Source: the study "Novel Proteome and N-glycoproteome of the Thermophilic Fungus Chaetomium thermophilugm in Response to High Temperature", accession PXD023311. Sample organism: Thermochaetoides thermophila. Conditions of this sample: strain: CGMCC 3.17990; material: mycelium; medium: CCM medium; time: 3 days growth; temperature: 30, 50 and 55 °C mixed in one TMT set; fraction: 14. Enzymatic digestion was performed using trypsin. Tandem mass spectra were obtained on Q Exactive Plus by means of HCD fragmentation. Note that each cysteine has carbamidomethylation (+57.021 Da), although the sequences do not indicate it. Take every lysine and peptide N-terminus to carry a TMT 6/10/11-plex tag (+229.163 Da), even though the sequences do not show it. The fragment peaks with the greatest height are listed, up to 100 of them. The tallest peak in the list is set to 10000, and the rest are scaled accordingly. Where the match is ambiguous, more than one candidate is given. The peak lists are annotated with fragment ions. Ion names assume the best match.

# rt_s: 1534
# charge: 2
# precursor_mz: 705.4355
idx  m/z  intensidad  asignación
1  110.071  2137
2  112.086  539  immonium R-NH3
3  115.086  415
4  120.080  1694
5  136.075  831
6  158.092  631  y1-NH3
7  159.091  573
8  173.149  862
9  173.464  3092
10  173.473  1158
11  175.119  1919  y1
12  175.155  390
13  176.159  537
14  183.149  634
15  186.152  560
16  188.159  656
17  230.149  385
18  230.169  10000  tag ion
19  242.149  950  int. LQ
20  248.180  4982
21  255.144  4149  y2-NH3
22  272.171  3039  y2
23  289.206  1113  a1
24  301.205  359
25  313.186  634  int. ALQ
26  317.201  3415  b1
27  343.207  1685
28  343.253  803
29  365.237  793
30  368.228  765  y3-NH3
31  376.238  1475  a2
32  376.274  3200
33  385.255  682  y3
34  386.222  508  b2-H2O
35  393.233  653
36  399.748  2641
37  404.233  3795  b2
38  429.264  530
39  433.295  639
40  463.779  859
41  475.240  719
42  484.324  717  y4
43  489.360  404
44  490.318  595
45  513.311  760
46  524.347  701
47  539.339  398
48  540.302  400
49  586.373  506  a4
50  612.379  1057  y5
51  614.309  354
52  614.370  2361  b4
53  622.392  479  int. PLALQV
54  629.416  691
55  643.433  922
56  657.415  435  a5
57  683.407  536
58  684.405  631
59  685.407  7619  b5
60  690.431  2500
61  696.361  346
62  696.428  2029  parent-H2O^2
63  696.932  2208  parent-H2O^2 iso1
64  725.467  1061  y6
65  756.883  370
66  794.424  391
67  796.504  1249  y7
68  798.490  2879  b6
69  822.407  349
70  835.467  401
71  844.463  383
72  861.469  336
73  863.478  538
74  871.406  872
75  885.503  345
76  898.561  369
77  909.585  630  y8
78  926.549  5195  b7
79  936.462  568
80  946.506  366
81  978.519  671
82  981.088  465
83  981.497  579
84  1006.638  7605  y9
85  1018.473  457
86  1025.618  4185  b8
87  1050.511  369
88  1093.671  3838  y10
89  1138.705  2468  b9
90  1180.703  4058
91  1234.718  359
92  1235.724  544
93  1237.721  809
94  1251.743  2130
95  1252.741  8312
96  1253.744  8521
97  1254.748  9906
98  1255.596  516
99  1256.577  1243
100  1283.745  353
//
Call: SSPLALQVLPR
Confidence: 0.99
Not ruled out: none
Modified residues: only the fixed ones
Molecular formula: C61[13C]4H113N16[15N]O17
Calculated monoisotopic mass: 1408.8605 Da
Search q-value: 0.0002
Source protein: Mtf2-like C-terminal domain-containing protein (CTHT_0049280, G0SB87)
Residues: 356-366
Protein's organism: Chaetomium thermophilum
Neutral mass: 1408.856 Da
Order not shown by the fragments: none